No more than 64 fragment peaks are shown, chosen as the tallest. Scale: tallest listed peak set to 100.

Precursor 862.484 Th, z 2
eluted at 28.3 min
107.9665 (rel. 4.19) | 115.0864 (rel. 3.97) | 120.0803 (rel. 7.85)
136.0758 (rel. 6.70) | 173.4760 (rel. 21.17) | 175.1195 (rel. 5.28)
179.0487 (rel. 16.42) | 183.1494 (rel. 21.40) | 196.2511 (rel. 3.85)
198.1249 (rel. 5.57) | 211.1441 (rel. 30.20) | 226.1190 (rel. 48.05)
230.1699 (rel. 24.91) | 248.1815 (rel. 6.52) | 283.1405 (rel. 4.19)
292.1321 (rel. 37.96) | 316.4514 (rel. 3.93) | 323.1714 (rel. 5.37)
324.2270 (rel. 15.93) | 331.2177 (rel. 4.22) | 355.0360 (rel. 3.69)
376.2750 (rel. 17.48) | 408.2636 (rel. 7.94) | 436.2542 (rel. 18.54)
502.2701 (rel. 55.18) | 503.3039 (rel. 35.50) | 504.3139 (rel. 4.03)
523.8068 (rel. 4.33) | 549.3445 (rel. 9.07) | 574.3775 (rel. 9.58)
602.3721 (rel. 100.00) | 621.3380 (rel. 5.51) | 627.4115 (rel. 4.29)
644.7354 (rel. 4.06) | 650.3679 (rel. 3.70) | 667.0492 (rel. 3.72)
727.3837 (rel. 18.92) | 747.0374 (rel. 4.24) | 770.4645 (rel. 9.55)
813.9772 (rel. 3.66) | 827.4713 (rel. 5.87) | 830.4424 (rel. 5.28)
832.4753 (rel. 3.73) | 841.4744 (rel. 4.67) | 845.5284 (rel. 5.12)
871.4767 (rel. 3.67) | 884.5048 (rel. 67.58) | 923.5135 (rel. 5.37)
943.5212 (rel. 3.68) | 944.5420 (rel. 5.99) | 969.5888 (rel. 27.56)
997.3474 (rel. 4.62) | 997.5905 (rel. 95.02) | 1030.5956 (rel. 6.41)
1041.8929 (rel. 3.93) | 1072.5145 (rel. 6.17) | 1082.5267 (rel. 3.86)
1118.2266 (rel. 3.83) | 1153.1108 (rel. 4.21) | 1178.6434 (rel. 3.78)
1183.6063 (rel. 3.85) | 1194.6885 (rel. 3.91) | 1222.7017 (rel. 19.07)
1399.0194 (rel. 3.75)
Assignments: 179.0487 [y1 +C[Carbamidomethyl]], 292.1321 [y2 +I], 502.2701 [y4 +PI], 727.3837 [y6 +PQ], 331.2177 [b1 +[TMT6plex]-T], 503.3039 [b3 +TA], 602.3721 [b4 +V], 770.4645 [b6 +PA], 884.5048 [b8 +GG], 997.5905 [b9 +I], 1222.7017 [b11 +PQ], 574.3775 [a4], 969.5888 [a9], 183.1494 [int(IP-CO)], 198.1249 [int(PQ-CO)], 211.1441 [int(IP)], 226.1190 [int(PQ)], 283.1405 [int(PAGG)], 323.1714 [int(PQP)], 324.2270 [int(PII)], 436.2542 [int(IPQP)], 549.3445 [int(PQPII)], 230.1699 [cleaved tag]
Plausible peptides:
  [TMT6plex]-TTAVPAGGIPQPIIC[Carbamidomethyl] | 99%
PTMs: a TMT 6/10/11-plex tag on the N-terminus and carbamidomethylation on C15
Theoretical neutral mass: 1722.9541 Da
Bond coverage: 9 of 14
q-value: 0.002
Neutral mass: 1722.953 Da

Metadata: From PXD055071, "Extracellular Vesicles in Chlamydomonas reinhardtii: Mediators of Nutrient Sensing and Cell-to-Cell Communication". Sample: Chlamydomonas reinhardtii. The sample: material: extracellular vesicles from culture medium. For digestion, trypsin was used. MS instrument: Orbitrap Fusion | fragmentation: HCD.